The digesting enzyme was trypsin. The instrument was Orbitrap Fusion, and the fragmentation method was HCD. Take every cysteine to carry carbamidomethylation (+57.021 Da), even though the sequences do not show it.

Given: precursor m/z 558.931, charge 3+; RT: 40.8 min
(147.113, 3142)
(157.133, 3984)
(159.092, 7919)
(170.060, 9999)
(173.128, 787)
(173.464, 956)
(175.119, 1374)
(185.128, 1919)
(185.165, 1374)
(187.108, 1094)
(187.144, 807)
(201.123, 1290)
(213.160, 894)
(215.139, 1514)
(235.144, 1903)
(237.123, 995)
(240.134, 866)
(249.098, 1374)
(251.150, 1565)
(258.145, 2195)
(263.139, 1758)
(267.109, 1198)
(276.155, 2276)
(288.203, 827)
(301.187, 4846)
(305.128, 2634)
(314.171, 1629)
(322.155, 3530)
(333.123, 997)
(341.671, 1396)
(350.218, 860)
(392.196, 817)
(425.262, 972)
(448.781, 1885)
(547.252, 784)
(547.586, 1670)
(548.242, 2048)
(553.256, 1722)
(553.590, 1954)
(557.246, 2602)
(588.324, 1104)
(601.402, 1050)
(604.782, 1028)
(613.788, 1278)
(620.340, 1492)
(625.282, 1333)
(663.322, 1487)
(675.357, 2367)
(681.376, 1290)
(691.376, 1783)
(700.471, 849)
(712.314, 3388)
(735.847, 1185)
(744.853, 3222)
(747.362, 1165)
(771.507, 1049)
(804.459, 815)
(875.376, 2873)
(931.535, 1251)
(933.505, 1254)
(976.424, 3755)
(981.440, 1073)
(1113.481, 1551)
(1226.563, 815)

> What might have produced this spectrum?
#1 WYVLHTYSGYEEK [99%]

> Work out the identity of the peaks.
147.113 -> y1 | 276.155 -> y2 | 625.282 -> y5 | 712.314 -> y6 | 875.376 -> y7 | 976.424 -> y8 | 1113.481 -> y9 | 557.246 -> y9++ | 1226.563 -> y10 | 613.788 -> y10++ | 663.322 -> y11++ | 744.853 -> y12++ | 258.145 -> y2-H2O | 548.242 -> y9-H2O++ | 604.782 -> y10-H2O++ | 735.847 -> y12-H2O++ | 322.155 -> a2 | 553.256 -> p-NH3+++ | 350.218 -> internal-VLH | 159.092 -> imm W | 553.590 -> p-NH3+++ isotope